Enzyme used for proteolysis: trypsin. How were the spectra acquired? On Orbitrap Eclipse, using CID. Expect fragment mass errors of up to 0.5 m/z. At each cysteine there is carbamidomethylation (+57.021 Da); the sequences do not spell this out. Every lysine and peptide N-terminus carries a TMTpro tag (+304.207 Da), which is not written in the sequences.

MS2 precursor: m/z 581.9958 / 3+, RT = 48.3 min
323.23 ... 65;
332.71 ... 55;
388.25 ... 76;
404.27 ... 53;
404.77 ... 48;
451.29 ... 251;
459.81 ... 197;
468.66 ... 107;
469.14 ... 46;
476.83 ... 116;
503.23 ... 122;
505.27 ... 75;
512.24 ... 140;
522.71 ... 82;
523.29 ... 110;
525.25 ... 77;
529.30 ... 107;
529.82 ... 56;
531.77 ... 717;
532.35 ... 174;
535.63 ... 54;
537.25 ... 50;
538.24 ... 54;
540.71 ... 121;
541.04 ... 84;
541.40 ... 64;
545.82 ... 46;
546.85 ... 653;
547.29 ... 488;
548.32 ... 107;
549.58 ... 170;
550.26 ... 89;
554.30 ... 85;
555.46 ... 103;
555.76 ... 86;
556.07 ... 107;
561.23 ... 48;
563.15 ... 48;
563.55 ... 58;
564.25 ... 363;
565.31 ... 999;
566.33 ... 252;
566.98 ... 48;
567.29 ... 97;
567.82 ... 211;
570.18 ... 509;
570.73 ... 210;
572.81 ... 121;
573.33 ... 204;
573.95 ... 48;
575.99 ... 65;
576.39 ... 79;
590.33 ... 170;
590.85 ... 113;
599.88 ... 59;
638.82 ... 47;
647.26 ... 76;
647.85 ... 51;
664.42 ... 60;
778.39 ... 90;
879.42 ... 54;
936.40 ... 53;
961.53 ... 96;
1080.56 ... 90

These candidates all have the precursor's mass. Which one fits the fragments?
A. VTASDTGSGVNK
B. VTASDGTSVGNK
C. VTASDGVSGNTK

Choice A (VTASDTGSGVNK). Matching the b and y ions to the spectrum gives 13 for A, 9 for B and 6 for C.

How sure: 0.99
Peak annotations: 451.29 is y1, 565.31 is y2, 664.42 is y3, 404.77 is y5++, 404.27 is b1, 505.27 is b2, 778.39 is b5, 879.42 is b6, 936.40 is b7, 468.66 is b7++, 512.24 is b8++, 1080.56 is b9, 540.71 is b9++, 590.33 is b10++, 547.29 is y2-H2O, 459.81 is b7-H2O++, 503.23 is b8-H2O++, 531.77 is b9-H2O++, 548.32 is y2-H2O 13C, 566.33 is y2 13C